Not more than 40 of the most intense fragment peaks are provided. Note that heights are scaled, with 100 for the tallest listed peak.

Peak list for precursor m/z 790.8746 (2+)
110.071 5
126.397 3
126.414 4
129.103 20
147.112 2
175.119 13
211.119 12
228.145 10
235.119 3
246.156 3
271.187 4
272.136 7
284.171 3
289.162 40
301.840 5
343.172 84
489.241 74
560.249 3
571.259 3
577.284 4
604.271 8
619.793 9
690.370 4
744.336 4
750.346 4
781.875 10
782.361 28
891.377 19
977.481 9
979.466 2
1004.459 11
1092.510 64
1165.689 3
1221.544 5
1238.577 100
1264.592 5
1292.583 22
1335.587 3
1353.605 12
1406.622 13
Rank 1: ARDPHLSAEDAENR, probability 0.99
Molecular formula: C63H101N23O25; Calculated monoisotopic mass: 1579.7339 Da; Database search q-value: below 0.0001; Observed mass: 1579.735 Da; Order not fixed by the main ion series: A1-R2, S7-E9, A11-E12
Peak assignments: y1 +R at 175.12, y2 +N at 289.16, y4 +AE at 489.24, y5 +D at 604.27, y8 +SAE at 891.38, y9 +L at 1004.46, y10++ +H at 571.26, y11 +P at 1238.58, y11++ at 619.79, y12 +D at 1353.61, b2 +AR at 228.15, b3 +D at 343.17, b5 +PH at 577.28, b6 +L at 690.37, b9 +SAE at 977.48, b10 +D at 1092.51, b12 +AE at 1292.58, b13 +N at 1406.62, y2-NH3 at 272.14, y11-NH3 at 1221.54, y12-H2O at 1335.59, b2-NH3 at 211.12, a12 at 1264.59, precursor-H2O++ at 781.88, precursor-NH3++ at 782.36, internal-PH at 235.12, imm. H at 110.07

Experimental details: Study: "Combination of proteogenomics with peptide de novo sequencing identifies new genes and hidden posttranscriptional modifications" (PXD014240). The sample derives from Sordaria macrospora. The digestion used trypsin.